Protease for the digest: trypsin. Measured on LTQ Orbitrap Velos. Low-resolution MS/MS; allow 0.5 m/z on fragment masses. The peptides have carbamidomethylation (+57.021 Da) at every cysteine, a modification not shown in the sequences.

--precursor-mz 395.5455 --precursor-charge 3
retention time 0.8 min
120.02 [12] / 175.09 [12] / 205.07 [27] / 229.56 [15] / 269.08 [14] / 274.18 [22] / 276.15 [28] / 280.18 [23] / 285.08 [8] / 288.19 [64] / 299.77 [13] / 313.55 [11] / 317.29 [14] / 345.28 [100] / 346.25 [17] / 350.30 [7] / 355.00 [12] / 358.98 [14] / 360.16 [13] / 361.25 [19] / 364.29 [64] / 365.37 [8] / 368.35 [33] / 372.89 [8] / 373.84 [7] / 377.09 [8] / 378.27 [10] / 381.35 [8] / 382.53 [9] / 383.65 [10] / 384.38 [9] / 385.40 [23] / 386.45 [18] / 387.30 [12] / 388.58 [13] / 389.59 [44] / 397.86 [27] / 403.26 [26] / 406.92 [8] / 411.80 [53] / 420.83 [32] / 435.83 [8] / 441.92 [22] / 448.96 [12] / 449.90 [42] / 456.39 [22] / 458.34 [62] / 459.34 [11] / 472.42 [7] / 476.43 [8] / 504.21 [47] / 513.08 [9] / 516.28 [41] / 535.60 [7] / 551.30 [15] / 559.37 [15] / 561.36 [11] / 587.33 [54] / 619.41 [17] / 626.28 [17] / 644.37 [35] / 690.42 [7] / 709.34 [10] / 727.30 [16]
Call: MHPM[Oxidation]LTIAVR
Certainty: weak
Other contenders: M[Oxidation]HPMLTIAVR [weak]
Observed mass: 1183.615 Da
Labelled peaks (first sequence): [(175.09, "y1"), (269.08, "b2"), (274.18, "y2"), (280.18, "y5²⁺"), (345.28, "y3"), (364.29, "b6²⁺"), (389.59, "precursor-H2O³⁺"), (411.80, "b7-H2O²⁺"), (420.83, "b7²⁺"), (456.39, "b8²⁺"), (458.34, "y4"), (459.34, "y4+i"), (513.08, "b4"), (559.37, "y5"), (626.28, "b5"), (727.30, "b6")]